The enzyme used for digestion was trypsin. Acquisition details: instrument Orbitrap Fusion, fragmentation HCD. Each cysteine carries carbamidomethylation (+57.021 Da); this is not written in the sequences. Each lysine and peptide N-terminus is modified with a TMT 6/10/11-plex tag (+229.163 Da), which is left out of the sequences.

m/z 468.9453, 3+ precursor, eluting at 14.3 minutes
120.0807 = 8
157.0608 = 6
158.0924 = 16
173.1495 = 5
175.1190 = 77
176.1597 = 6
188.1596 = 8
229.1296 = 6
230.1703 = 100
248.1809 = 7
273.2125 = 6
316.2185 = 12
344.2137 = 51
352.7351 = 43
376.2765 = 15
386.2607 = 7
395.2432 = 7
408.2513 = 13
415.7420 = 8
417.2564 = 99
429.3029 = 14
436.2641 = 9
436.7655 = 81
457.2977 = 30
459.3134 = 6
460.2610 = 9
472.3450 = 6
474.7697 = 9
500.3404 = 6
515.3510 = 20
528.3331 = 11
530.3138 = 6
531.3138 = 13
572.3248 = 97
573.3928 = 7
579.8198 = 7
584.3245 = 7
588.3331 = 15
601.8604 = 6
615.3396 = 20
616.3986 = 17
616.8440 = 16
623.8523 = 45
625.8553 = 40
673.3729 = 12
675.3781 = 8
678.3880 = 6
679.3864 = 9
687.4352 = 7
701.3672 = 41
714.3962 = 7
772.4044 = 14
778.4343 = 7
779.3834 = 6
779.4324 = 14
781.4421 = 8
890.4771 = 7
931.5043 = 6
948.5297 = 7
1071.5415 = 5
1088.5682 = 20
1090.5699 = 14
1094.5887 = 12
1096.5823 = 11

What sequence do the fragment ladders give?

The precursor ion at m/z 468.9453 carries charge 3+, so its neutral mass is 1403.814 Da.

b-ion ladder, read starting at the N-terminus, from a single proton (1.007):
b1 344.2137: +343.2064 = N with the terminal +229.16
b2 457.2977: +113.0840 = L/I
b3 572.3248: +115.0271 = D
b4 701.3672: +129.0424 = E
b5 772.4044: +71.0372 = A
Last b ion to whole peptide (MH+, less water): 614.41 = an open gap

Reading, N- to C-terminus: NLDEA{614.41} (unresolved stretches are given as masses). I and L are not distinguished.

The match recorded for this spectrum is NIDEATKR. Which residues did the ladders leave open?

TK[+229.1629]R weighs 614.407, for the gap of 614.41.
Calculated mass 1403.814 Da; observed 1403.814 Da.

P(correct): 99%
Annotated peaks: y1-NH3 158.0924 | y1 175.1190 | whole tag 230.1703 | a1 316.2185 | b1 344.2137 | y4++ 352.7351 | y5-H2O++ 408.2513 | y5++ 417.2564 | a2 429.3029 | b2 457.2977 | TK internal 459.3134 | y6++ 474.7697 | y2-NH3 515.3510 | y7++ 531.3138 | b3 572.3248 | y3-NH3 616.3986 | a4 673.3729 | y4-NH3 687.4352 | b4 701.3672 | b5 772.4044 | y6-NH3 931.5043 | y6 948.5297